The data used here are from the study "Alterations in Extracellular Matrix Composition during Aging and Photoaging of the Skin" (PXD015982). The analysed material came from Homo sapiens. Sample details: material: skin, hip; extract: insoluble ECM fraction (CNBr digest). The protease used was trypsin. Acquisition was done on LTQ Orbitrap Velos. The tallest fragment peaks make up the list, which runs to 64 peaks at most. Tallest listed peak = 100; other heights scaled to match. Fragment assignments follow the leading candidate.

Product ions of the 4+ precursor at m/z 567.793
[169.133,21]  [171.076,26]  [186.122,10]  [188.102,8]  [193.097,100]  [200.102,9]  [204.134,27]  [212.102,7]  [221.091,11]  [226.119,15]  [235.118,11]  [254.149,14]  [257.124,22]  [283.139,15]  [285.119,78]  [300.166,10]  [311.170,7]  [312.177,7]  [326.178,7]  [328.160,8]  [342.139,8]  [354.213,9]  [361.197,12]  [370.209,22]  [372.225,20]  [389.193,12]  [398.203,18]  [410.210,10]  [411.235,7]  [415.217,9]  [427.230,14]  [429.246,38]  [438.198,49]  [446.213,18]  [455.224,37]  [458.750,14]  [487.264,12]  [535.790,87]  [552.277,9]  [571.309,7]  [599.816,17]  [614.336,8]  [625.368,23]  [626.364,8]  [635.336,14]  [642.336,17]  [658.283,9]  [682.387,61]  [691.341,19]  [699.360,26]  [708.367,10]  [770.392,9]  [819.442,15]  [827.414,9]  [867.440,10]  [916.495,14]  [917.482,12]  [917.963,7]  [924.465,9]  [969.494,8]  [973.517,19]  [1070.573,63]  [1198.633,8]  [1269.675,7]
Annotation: 204.134: y2; 372.225: y4; 429.246: y5; 625.368: y7; 682.387: y8; 819.442: y9; 916.495: y10; 458.750: y10 2+; 973.517: y11; 487.264: y11 2+; 1070.573: y12; 535.790: y12 2+; 571.309: y13 2+; 1198.633: y14; 599.816: y14 2+; 1269.675: y15; 635.336: y15 2+; 699.360: y17 2+; 221.091: b2; 186.122: y2-H2O; 354.213: y4-H2O; 658.283: b7-NH3; 193.097: a2; 171.076: int P[+15.9949]G; 200.102: int GAA; 226.119: int GAP; 235.118: int PH; 254.149: int GPV; 257.124: int GAAG; 283.139: int GAPG; 285.119: int P[+15.9949]GN; 311.170: int GPVG; 389.193: int PGPH; 398.203: int P[+15.9949]GNI; 446.213: int PGPHG; 455.224: int P[+15.9949]GNIG; 552.277: int P[+15.9949]GNIGP
Peptide candidates: {"GYP[+15.9949]GNIGPVGAAGAPGPHGPVGPAGK": "65%"}
Neutral mass: 2267.143 Da